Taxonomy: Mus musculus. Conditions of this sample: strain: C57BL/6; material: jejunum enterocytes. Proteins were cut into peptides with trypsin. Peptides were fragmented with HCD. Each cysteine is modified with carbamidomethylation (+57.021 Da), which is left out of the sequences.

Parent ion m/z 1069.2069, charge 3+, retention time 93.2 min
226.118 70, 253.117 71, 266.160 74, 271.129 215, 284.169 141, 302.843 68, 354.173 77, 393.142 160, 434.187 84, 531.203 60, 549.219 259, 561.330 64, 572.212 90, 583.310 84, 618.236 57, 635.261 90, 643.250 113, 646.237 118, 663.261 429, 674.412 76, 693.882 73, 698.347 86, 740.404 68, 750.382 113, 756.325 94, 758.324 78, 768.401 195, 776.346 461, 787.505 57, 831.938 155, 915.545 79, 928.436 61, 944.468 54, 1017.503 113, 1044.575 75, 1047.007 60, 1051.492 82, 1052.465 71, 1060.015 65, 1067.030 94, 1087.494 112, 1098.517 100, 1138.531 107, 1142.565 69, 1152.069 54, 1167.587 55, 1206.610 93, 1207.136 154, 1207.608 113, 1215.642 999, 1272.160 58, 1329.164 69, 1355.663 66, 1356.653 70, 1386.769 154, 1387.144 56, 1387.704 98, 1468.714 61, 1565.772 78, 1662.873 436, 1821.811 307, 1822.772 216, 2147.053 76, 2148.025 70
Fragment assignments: 284.169 = y2; 583.310 = y5; 698.347 = y6; 928.436 = y8; 1355.663 = y13; 1662.873 = y16; 831.938 = y16^2+; 1017.503 = y19^2+; 1215.642 = y23^2+; 1272.160 = y24^2+; 271.129 = b2; 434.187 = b3; 549.219 = b4; 663.261 = b5; 776.346 = b6; 266.160 = y2-H2O; 1206.610 = y23-H2O^2+; 1207.136 = y23-NH3^2+; 253.117 = b2-H2O; 531.203 = b4-H2O; 646.237 = b5-NH3; 758.324 = b6-H2O; 2147.053 = b20-H2O; 2148.025 = b20-NH3; 393.142 = int YDN
Proposed peptide: [Acetyl]-LDYDNIPTVVFSHPPIGTVGLTEDEAVHK [35%]; or other [65%]
Precursor neutral mass: 3204.599 Da